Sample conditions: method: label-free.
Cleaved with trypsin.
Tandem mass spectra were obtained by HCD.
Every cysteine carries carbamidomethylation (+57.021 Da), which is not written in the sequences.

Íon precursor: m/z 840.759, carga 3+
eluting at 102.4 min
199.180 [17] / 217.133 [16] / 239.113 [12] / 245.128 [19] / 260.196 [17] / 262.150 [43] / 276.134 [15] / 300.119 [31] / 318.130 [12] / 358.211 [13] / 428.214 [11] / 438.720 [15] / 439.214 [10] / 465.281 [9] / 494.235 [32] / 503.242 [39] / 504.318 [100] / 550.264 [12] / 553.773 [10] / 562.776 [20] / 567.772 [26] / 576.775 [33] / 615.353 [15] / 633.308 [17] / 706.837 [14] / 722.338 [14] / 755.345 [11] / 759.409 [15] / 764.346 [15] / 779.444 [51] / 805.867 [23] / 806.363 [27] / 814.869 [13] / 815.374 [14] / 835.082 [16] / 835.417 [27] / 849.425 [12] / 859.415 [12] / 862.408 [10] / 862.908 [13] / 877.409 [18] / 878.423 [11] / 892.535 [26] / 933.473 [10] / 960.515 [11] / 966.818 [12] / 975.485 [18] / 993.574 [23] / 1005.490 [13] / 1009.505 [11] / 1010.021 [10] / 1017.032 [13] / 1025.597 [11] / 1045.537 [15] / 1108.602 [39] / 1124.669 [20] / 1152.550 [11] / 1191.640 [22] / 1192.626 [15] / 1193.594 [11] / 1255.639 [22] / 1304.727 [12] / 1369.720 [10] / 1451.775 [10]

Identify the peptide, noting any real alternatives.
ESTIHTAHQFLM[Oxidation]DTIFQPFLK
Chance of being right: 99%

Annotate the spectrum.
m/z 217.13: int. PF-CO
m/z 239.11: int. HT
m/z 245.13: int. PF
m/z 260.20: y2
m/z 276.13: int. QF
m/z 300.12: b3-H2O
m/z 318.13: b3
m/z 358.21: int. PFL
m/z 439.21: b8^2
m/z 494.24: b9-H2O^2
m/z 503.24: b9^2
m/z 504.32: y4
m/z 550.26: b5-H2O
m/z 567.77: b10-H2O^2
m/z 576.78: b10^2
m/z 615.35: y5-NH3
m/z 633.31: b11^2
m/z 706.84: b12^2
m/z 722.34: b7-H2O
m/z 755.35: b13-H2O^2
m/z 764.35: b13^2
m/z 779.44: y6
m/z 805.87: b14-H2O^2
m/z 806.36: b14-NH3^2
m/z 814.87: b14^2
m/z 815.37: b14^2 M+1
m/z 835.08: precursor-NH3^3
m/z 835.42: precursor-NH3^3 M+1
m/z 849.43: a8
m/z 859.42: b8-H2O
m/z 862.41: b15-H2O^2
m/z 862.91: b15-NH3^2
m/z 877.41: b8
m/z 892.54: y7
m/z 993.57: y8
m/z 1005.49: b9
m/z 1045.54: y17^2
m/z 1108.60: y9
m/z 1152.55: b10
m/z 1191.64: y10-CH4SO
m/z 1255.64: y10
m/z 1304.73: y11-CH4SO

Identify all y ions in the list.
y2, y4, y6, y7, y8, y9, y10 and y17.

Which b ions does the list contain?
b3, b8, b9, b10, b11, b12, b13 and b14.